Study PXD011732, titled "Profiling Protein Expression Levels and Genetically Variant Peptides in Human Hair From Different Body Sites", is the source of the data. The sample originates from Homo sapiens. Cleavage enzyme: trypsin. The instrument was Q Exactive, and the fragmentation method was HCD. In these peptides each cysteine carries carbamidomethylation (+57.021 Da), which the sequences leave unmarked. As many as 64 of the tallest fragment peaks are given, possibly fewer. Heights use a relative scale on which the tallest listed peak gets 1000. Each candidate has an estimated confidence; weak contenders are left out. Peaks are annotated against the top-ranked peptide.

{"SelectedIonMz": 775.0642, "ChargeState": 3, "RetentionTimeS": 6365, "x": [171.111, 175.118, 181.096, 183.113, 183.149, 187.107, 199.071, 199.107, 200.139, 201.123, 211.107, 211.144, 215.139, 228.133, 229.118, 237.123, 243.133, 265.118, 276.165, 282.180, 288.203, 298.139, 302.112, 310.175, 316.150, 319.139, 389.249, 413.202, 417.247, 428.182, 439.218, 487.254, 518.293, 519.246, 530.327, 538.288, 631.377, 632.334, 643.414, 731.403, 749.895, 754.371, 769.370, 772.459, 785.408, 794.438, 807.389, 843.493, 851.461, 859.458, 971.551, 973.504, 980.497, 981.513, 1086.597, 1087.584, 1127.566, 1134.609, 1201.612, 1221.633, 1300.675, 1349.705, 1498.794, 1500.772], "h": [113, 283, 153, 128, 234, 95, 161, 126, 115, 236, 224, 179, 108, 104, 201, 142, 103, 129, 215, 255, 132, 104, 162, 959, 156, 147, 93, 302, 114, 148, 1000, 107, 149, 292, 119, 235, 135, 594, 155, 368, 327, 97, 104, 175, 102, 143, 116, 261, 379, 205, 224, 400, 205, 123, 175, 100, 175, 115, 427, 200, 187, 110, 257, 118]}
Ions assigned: 175.118 = y1, 276.165 = y2, 519.246 = y4, 632.334 = y5, 731.403 = y6, 859.458 = y7, 973.504 = y8, 487.254 = y8^2, 1086.597 = y9, 1201.612 = y10, 1300.675 = y11, 1498.794 = y13, 749.895 = y13^2, 785.408 = y14^2, 211.107 = b2, 310.175 = b3, 439.218 = b4, 538.288 = b5, 807.389 = b8-H2O, 183.113 = a2, 282.180 = a3, 171.111 = PT-CO internal, 181.096 = PT-H2O internal, 199.107 = PT internal, 200.139 = LN-CO internal, 201.123 = TV internal, 228.133 = LN internal, 229.118 = VE internal, 298.139 = VDT-H2O internal, 316.150 = VDT internal, 413.202 = PTVD internal
Peptide call: LN[-17.0265]VEVDTAPTVDLNQVLNETR
Assignment confidence: likely
Observed mass: 2322.171 Da